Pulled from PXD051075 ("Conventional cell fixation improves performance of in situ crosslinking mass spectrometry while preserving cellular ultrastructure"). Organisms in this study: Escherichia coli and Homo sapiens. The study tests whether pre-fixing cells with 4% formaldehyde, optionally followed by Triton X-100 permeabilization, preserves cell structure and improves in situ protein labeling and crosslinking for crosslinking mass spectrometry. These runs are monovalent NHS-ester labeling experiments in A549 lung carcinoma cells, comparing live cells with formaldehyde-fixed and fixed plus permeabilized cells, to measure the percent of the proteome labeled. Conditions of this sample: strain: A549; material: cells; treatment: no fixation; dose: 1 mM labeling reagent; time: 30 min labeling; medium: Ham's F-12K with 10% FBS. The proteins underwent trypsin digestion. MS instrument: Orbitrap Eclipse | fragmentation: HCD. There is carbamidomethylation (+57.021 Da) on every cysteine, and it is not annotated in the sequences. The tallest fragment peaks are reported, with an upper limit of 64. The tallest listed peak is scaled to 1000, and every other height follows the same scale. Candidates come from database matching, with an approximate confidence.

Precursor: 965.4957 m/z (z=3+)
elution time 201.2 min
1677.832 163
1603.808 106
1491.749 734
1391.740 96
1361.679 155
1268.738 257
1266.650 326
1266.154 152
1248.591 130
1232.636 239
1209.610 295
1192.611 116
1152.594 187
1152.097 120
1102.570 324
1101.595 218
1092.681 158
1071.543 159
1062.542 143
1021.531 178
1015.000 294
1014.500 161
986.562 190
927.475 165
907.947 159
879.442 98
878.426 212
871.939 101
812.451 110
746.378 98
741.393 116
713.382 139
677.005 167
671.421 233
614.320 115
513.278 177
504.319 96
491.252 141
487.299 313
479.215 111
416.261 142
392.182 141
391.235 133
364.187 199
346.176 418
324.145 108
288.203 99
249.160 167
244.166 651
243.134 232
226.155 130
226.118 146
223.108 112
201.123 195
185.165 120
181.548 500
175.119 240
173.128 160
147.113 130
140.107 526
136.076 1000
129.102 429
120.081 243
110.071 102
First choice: LSYLDVYLIHWPQGFK(+56.03)SGDDLFPK
Match confidence: high
Formula: C140H200N30O37
Calculated mass: 2893.4691 Da
Error: -1.3 ppm
Share of listed intensity explained: 54%
Bond coverage: 14 of 23
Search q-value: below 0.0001
Protein match: Aldo-keto reductase family 1 member B10 (AKR1B10, O60218)
Protein positions: 102-125
Precursor neutral mass: 2893.465 Da
Order taken from the database: L1-S2, L4-D5, Y7-I9, P12-G14, S17-D20
Assignments:
| m/z | ion |
|---|---|
| 110.07 | imm(H) |
| 120.08 | imm(F) |
| 129.10 | y1-18 |
| 136.08 | imm(Y) |
| 147.11 | y1 |
| 173.13 | a2 |
| 201.12 | b2 |
| 226.12 | internal-PQ |
| 226.16 | y2-18 |
| 244.17 | y2 |
| 324.15 | internal-HW |
| 346.18 | b3-18 |
| 364.19 | b3 |
| 391.24 | y3 |
| 392.18 | internal-YLD |
| 479.22 | internal-SYLD |
| 491.25 | internal-YLDV |
| 504.32 | y4 |
| 746.38 | y13^2 |
| 878.43 | y8 |
| 907.95 | y15^2 |
| 1062.54 | y9 |
| 1102.57 | y18^2 |
| 1152.10 | y19^2 |
| 1152.59 | y19^2 M+1 |
| 1209.61 | y10 |
| 1266.15 | y21^2 |
| 1266.65 | y21^2 M+1 |
| 1491.75 | y13 |
| 1677.83 | y14 |